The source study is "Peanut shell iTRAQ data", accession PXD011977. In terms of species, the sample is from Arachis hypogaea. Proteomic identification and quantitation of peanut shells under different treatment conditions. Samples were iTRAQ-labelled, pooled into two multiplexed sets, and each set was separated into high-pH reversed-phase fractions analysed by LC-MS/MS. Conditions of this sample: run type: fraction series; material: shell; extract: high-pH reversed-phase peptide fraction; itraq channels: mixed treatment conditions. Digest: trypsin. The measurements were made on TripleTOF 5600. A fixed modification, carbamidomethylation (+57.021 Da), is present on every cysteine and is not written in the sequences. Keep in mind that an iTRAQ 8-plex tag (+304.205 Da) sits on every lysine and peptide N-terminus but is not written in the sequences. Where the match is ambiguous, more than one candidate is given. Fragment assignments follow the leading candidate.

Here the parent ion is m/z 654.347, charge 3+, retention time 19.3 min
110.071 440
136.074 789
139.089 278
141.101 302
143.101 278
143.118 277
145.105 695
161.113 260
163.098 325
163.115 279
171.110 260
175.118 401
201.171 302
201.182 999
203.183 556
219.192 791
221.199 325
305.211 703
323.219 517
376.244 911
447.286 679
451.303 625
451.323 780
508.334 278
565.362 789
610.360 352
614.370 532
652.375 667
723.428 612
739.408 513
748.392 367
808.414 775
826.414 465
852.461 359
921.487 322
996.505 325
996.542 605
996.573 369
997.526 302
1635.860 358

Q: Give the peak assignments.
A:
y1	451.32
y2	508.33
y3	565.36
y4	652.38
y5	723.43
y6	852.46
b1	376.24
b2	447.29
b3	610.36
b4	739.41
b5	826.41
b7	996.54
b5-H2O	808.41
b6-H2O	921.49
LG-CO internal	143.12
LG internal	171.11
imm Y	136.07
whole tag	305.21

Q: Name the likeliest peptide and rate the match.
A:
#1 AAYESLGIEASGGK - 99%